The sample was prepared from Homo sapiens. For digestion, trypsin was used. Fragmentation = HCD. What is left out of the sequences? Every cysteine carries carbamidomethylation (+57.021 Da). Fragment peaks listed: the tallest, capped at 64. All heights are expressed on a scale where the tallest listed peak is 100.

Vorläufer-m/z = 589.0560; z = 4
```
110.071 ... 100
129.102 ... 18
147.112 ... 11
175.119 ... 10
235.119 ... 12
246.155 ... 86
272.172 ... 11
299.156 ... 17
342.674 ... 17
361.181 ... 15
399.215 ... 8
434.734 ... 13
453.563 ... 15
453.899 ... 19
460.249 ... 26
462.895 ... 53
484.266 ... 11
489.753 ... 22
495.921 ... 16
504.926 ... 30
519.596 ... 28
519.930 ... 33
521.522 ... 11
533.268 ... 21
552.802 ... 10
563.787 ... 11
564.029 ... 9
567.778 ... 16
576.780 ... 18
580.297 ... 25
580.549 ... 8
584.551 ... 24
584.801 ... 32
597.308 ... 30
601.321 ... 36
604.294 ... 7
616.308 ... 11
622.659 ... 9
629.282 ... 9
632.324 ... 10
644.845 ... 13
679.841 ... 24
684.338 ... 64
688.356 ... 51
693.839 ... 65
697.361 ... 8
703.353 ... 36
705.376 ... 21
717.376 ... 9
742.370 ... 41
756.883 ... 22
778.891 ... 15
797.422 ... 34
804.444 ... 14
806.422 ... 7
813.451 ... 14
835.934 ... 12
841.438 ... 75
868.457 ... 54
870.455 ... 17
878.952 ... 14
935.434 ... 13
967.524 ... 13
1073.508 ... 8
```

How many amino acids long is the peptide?
The peptide has 21 residues.

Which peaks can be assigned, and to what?
  175.119 y1
  246.155 y2
  361.181 y3
  460.249 y4
  597.308 y5
  299.156 y5(2+)
  684.338 y6
  342.674 y6(2+)
  797.422 y7
  399.215 y7(2+)
  868.457 y8
  434.734 y8(2+)
  967.524 y9
  484.266 y9(2+)
  552.802 y10(2+)
  601.321 y11(2+)
  644.845 y12(2+)
  688.356 y13(2+)
  756.883 y14(2+)
  504.926 y14(3+)
  806.422 y15(2+)
  521.522 y19(4+)
  629.282 b5
  742.370 b6
  841.438 b7
  489.753 b8(2+)
  533.268 b9(2+)
  576.780 b10(2+)
  693.839 b12(2+)
  462.895 b12(3+)
  495.921 b13(3+)
  778.891 b14(2+)
  519.596 b14(3+)
  878.952 b16(2+)
  703.353 b19(3+)
  679.841 y13-NH3(2+)
  567.778 b10-H2O(2+)
  616.308 b11-H2O(2+)
  584.551 precursor-H2O(4+)
  584.801 precursor-NH3(4+)
  235.119 int(PH)
  110.071 imm. H
  519.930 b14(3+) iso1

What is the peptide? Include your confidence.
[Acetyl]-LDRDSLVHSSPHVALSHVDAR (0.99)